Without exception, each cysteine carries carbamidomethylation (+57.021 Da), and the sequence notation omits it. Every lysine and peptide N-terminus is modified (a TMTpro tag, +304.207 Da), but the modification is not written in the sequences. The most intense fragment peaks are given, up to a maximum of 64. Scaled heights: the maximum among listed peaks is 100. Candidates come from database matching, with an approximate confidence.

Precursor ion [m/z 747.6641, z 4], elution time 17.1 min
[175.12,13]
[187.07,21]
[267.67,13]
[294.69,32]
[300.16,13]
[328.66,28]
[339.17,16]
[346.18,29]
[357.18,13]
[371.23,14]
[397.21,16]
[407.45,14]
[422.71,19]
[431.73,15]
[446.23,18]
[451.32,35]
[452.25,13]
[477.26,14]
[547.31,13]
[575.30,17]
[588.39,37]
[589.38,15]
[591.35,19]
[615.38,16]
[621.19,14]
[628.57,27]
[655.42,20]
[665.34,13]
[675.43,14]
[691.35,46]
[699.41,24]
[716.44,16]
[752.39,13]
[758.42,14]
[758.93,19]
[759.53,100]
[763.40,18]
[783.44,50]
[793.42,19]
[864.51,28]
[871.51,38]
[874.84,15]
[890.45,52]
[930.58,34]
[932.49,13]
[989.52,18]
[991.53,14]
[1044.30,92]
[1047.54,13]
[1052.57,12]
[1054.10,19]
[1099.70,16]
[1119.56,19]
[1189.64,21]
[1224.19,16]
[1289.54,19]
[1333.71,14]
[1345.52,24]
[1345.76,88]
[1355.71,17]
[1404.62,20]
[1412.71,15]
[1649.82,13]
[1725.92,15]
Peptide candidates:
  EQEAQVEQLLGMVEGLVLEHK [highly likely]
Chemical formula: C119[13C]14H221N29[15N]4O41S
Monoisotopic mass: 2986.6295 Da
Error: -0.7 ppm
Protein match: GTPase IMAP family member 1 (GIMAP1, Q8WWP7)
Position in protein: 196-216
Organism: Homo sapiens
Order not fixed by the main ion series: E1-E3, A4-Q5, E7-Q8, G11-E19
Ions assigned: y1 at 451.32; y2^2 at 294.69; y11^2 at 758.42; y13^2 at 871.51; b3 at 691.35; b5 at 890.45; b6 at 989.52; y3-H2O at 699.41; y11^2 iso1 at 758.93

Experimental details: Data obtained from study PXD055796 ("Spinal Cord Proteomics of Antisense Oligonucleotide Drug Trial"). The sample analysed here came from Homo sapiens. Sample conditions: run type: fraction series; material: spinal cord tissue; extract: high-pH reversed-phase peptide fraction; fraction: 87. The proteins were cleaved with trypsin. Mass spectrometer Orbitrap Astral, fragmentation HCD.